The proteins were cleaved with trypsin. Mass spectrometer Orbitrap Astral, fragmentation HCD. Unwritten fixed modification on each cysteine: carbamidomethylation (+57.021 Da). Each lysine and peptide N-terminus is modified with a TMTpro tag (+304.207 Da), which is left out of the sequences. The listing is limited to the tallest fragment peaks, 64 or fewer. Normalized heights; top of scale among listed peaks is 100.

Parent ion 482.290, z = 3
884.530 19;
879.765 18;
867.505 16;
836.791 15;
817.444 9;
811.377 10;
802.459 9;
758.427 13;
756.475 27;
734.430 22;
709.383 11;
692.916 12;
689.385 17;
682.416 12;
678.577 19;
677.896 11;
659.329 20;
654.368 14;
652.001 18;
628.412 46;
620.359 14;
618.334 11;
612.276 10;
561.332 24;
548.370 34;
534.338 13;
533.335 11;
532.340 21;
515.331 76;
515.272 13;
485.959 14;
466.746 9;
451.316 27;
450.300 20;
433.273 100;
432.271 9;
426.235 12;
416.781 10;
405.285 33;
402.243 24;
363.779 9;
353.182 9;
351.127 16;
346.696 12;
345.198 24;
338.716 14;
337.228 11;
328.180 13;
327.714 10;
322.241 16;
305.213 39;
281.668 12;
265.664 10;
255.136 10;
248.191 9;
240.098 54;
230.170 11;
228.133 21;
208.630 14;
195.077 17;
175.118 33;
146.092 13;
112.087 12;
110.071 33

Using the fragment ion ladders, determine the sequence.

Precursor m/z = 482.290, charge = 3+, neutral mass = 1443.848 Da.

Start at 19.018 (water plus a proton) and follow the y series from the C-terminus:
y1 175.118: +156.100 = R
y3 402.243: +227.125 = possibly A + R, or L/I + N, or Q + V (order not shown)
y4 515.331: +113.088 = L/I
y5 628.412: +113.081 = L/I
y6 756.475: +128.063 = Q
y7 884.530: +128.055 = Q
Beyond the last y ion, up to the whole peptide (MH+): 560.33 = possibly Q + Q, after taking off the terminal +304.21

b series, reading in from the N-terminus, initial value a proton (1.007):
b1 433.273: +432.266 = Q with the terminal +304.21
b2 561.332: +128.059 = Q
b3 689.385: +128.053 = Q
b4 817.444: +128.059 = Q

These singly charged ions give only part of the sequence: QQQQLL{227.125}R. Read L as L or I.

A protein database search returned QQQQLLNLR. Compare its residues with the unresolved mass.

227.125 = NL (calculated 227.127)
The whole peptide comes to 1443.848 Da, against 1443.848 measured.

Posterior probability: 99%
Ion assignments: 175.118 y1, 402.243 y3, 515.331 y4, 628.412 y5, 756.475 y6, 884.530 y7, 433.273 b1, 561.332 b2, 689.385 b3, 817.444 b4, 867.505 y7-NH3, 405.285 a1, 533.335 a2, 112.087 immonium R-NH3, 305.213 tag ion